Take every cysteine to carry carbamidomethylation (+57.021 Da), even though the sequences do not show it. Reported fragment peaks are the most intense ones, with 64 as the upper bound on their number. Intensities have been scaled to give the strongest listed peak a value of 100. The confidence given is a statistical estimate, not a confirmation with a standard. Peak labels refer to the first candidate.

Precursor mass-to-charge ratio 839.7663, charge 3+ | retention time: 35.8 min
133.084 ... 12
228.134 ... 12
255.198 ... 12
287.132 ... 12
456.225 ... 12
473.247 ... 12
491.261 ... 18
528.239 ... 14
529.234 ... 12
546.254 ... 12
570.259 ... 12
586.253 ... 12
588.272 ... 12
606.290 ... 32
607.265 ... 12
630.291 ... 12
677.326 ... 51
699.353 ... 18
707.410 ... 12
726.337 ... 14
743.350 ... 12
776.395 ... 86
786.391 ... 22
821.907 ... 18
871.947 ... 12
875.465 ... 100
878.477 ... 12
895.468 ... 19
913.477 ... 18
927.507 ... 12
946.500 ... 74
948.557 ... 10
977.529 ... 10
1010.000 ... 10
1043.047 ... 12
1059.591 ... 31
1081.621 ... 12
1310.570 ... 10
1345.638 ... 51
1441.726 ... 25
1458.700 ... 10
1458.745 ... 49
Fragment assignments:
m/z 491.261: y5
m/z 606.290: y6
m/z 677.326: y7
m/z 776.395: y8
m/z 875.465: y9
m/z 946.500: y10
m/z 1059.591: y11
m/z 546.254: b6
m/z 1345.638: b14
m/z 1458.700: b15
m/z 473.247: y5-H2O
m/z 588.272: y6-H2O
m/z 977.529: y20-H2O^2
m/z 528.239: b6-H2O
m/z 529.234: b6-NH3
m/z 586.253: b7-NH3
m/z 913.477: b10-NH3
m/z 228.134: int. NI
Candidates:
1) SSSGNIGITLNDGEIIAVVADSSAAR, 0.90
Modified residues: none; Share of listed intensity explained: 61%; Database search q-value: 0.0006; Source protein: PDZ/DHR/GLGF domain protein (X801_00419, A0A1S8XAB9); Organism: Opisthorchis viverrini; Neutral mass: 2516.277 Da

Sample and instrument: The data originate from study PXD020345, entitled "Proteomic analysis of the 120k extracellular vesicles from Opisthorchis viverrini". The origin of the sample is Opisthorchis viverrini. Conditions of this sample: material: 120k extracellular vesicles from adult worm excretory/secretory products; medium: RPMI 1640 with 1% glucose; extract: intravesicular cargo proteins (sonication release); fraction: gel slice 4. The digesting enzyme was trypsin. These spectra were measured on TripleTOF 6600.